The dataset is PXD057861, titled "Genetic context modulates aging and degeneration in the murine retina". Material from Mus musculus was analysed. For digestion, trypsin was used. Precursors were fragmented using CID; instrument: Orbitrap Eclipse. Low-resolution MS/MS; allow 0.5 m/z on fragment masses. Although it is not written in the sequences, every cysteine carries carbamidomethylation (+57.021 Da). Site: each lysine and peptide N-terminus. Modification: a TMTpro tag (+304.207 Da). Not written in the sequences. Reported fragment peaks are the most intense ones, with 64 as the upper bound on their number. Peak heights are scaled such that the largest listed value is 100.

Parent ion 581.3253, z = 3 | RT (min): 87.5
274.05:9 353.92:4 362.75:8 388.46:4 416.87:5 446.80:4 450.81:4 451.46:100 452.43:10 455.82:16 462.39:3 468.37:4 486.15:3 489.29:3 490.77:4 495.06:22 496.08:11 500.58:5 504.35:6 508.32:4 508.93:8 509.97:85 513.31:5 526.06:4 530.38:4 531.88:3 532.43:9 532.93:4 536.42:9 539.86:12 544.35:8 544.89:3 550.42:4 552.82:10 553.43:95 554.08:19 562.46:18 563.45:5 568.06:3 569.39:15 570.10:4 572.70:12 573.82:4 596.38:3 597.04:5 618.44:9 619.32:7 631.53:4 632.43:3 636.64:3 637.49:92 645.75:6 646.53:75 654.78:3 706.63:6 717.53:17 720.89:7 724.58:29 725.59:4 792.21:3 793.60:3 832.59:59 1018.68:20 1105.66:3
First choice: ALEVDWSGEK (high, 99%)
Modified residues: only the fixed ones
Elemental formula: C66[13C]14H126N14[15N]4O24
Intensity explained: 70%
Bonds covered: 6 of 9
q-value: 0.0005
Protein: SUMO-activating enzyme subunit 1 (Sae1, Q9R1T2)
Taxon: Mus musculus
Measured neutral mass: 1740.954 Da
Cleavage: one end was not made by the enzyme
Marked peaks: y1 451.46 | y3 637.49 | y4 724.58 | y4 2+ 362.75 | y5 2+ 455.82 | y6 2+ 513.31 | b3 618.44 | b4 717.53 | b5 832.59 | b5 2+ 416.87 | b6 1018.68 | b6 2+ 509.97 | b7 1105.66 | b7 2+ 553.43 | b9 2+ 646.53 | y2-H2O 562.46 | b7-H2O 2+ 544.35 | y1 13C 452.43 | y4 13C 725.59